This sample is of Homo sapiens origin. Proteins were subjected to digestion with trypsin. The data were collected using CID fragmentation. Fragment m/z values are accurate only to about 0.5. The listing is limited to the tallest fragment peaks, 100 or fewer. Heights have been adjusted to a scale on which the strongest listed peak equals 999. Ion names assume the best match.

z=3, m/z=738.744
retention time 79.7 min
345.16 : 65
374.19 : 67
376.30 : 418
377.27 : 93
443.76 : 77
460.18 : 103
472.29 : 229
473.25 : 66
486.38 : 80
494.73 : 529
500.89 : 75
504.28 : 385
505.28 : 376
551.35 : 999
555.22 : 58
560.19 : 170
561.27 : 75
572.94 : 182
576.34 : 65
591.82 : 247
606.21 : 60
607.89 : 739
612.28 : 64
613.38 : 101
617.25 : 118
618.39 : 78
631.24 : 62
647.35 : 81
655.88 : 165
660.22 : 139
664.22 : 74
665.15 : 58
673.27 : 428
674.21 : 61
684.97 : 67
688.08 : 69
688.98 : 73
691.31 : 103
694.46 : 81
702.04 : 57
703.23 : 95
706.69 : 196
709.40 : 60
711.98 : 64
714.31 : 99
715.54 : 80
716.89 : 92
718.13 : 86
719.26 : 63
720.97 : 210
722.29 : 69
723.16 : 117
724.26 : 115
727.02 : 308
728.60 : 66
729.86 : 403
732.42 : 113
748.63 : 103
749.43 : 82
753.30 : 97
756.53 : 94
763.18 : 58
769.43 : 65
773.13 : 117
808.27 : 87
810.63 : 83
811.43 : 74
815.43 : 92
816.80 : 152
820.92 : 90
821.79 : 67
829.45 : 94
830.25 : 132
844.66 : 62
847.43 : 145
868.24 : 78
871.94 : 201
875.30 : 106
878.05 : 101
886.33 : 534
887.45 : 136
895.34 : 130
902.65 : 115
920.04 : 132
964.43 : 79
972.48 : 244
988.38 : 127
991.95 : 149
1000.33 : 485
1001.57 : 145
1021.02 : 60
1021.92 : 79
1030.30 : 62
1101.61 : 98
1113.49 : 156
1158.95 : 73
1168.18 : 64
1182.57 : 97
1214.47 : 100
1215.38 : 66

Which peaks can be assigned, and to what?
* 345.16 = y3
* 460.18 = y4 or b2
* 494.73 = b7^2
* 500.89 = y9^2
* 551.35 = b8^2
* 555.22 = y5-18
* 607.89 = b9^2
* 660.22 = b4
* 868.24 = y8-18
* 875.30 = b6
* 878.05 = y16^2 or b14^2
* 886.33 = y8
* 887.45 = y8+i
* 988.38 = b7
* 991.95 = b16^2
* 1000.33 = y9
* 1101.61 = b8
* 1113.49 = y10
* 1214.47 = b9
* 1215.38 = b9+i

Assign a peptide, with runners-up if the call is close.
(+229.16)-ETTVSQLLINPTDLDIGR
Assignment confidence: confident

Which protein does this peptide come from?
Kin of IRRE-like protein 1 (KIRREL1, Q96J84), residues 179 to 196.

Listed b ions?
b4, b6, b7, b8, b9 and b16.

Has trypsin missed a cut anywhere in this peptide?
No missed sites.